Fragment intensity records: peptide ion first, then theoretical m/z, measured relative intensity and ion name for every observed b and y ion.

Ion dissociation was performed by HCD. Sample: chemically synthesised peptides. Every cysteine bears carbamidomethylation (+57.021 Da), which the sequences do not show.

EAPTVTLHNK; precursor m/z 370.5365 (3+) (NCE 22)
147.113 3 y1
199.611 1 y3++
201.087 5 b2
256.153 1 y4++
261.156 4 y2
306.677 10 y5++
356.211 9 y6++
398.215 7 y3
406.735 21 y7++
455.261 100 y8++
490.780 2 y9++
511.299 4 y4
612.346 16 y5
711.415 12 y6
812.462 8 y7

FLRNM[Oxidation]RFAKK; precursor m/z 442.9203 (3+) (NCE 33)
147.113 100 y1
261.160 10 b2
275.208 9 y2
325.211 5 y5++
346.245 2 y3
398.729 3 y6++
417.261 15 b3
417.724 21 b6++
491.258 11 b7++
526.777 27 b8++
531.304 11 b4
590.343 5 y9++
590.824 85 b9++

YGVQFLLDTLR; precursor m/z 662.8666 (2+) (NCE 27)
175.119 6 y1
221.092 40 b2
288.203 4 y2
320.160 24 b3
365.727 1 y6++
389.251 15 y3
448.219 20 b4
503.290 10 y8++
504.278 35 y4
552.824 5 y9++
581.335 1 y10++
595.287 10 b5
617.362 56 y5
708.372 8 b6
730.446 63 y6
821.456 3 b7
877.514 100 y7
936.483 1 b8
1005.573 57 y8
1037.530 1 b9
1104.641 5 y9
1161.663 12 y10

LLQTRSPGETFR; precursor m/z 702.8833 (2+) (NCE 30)
175.119 100 y1
227.175 26 b2
322.187 13 y2
355.234 21 b3
423.235 82 y3
525.770 8 y9++
589.799 8 y10++
612.383 32 b5
699.415 32 b6
706.352 85 y6
793.384 75 y7
853.489 5 b8
982.532 76 b9
1083.579 29 b10
1230.648 39 b11

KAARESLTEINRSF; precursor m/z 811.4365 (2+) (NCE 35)
166.086 16 y1
200.139 14 b2
253.118 25 y2
271.176 10 b3
378.722 2 b7++
409.219 19 y3
427.278 39 b4
429.246 8 b8++
493.767 43 b9++
523.262 21 y4
550.309 15 b10++
556.320 20 b5
607.330 13 b11++
636.346 66 y5
643.352 7 b6
676.352 14 y11++
685.381 100 b12++
711.870 31 y12++
728.897 40 b13++
747.389 20 y13++
756.436 16 b7
765.389 16 y6
857.484 13 b8
866.437 24 y7
979.521 13 y8
986.527 70 b9
1066.553 33 y9
1099.611 19 b10
1195.595 32 y10
1213.654 14 b11

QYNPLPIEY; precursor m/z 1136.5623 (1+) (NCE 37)
182.081 14 y1
292.129 98 b2
311.124 20 y2
406.172 100 b3
424.208 8 y3
503.225 25 b4
521.261 55 y4
616.309 3 b5
634.345 5 y5

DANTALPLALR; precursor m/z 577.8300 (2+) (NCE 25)
175.119 3 y1
187.071 8 b2
285.192 1 y5++
288.203 2 y2
301.114 9 b3
341.734 1 y6++
359.240 2 y3
402.162 14 b4
427.777 1 y8++
472.324 1 y4
473.199 14 b5
484.798 2 y9++
569.377 100 y5
586.283 8 b6
682.461 54 y6
683.336 1 b7
753.498 40 y7
854.546 19 y8
867.457 1 b9
968.589 4 y9
980.541 1 b10

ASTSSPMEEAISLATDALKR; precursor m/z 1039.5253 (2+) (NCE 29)
175.119 18 y1
303.214 9 y2
347.156 6 b4
434.188 7 b5
487.335 26 y4
602.362 10 y5
703.410 17 y6
774.447 40 y7
822.935 77 y15++
866.451 22 y16++
887.531 19 y8
909.967 8 y17++
920.367 10 b9
974.563 100 y9
1004.007 6 y19++
1087.647 31 y10
1158.684 41 y11
1287.727 28 y12
1416.769 17 y13
1547.810 7 y14
1644.863 46 y15
1731.895 7 y16

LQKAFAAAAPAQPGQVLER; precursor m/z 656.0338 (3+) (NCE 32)
175.119 9 y1
242.150 6 b2
304.162 3 y2
351.201 1 y6++
365.716 3 b7++
399.727 16 y7++
401.235 5 b8++
417.246 4 y3
436.753 3 b9++
441.282 3 b4
516.314 5 y4
547.801 10 y10++
644.373 2 y5
659.388 4 b6
701.394 11 y6
730.425 9 b7
798.447 100 y7
801.462 12 b8
872.499 19 b9
926.505 11 y8
997.543 7 y9
1040.589 3 b11
1094.595 16 y10

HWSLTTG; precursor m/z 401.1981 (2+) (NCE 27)
177.087 88 y2
278.135 2 y3
313.158 1 b5++
324.146 100 b2
411.178 56 b3
478.251 4 y5
524.262 33 b4
625.309 16 b5

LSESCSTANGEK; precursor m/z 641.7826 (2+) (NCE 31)
147.113 10 y1
201.123 40 b2
276.155 3 y2
330.166 5 b3
333.177 14 y3
417.198 9 b4
433.687 12 y8++
447.220 24 y4
477.203 9 y9++
518.257 26 y5
541.725 4 y10++
577.229 5 b5
585.241 11 y11++
619.305 31 y6
706.337 70 y7
866.367 53 y8
953.399 100 y9
1082.442 57 y10
1169.474 50 y11

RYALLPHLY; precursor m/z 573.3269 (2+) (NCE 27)
182.081 2 y1
295.165 8 y2
309.192 2 b5++
320.172 1 b2
357.719 6 b6++
391.209 1 b3
426.248 100 b7++
432.224 3 y3
482.790 37 b8++
504.293 4 b4
529.277 11 y4
617.377 39 b5
642.361 1 y5
714.430 5 b6
755.445 1 y6
826.482 1 y7
851.489 11 b7
964.573 1 b8
989.545 1 y8

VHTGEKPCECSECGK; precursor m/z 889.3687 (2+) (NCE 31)
204.134 13 y2
237.135 82 b2
338.182 38 b3
364.165 25 y3
493.208 6 y4
524.246 19 b5
580.240 7 y5
652.341 23 b6
740.270 13 y6
771.305 78 y13++
787.805 6 b13++
816.316 10 b14++
839.835 53 y14++
869.313 9 y7
1038.467 9 b9
1126.396 100 y9
1254.491 15 y10
1383.534 6 y11
1414.573 18 b12
1440.555 33 y12
1541.603 49 y13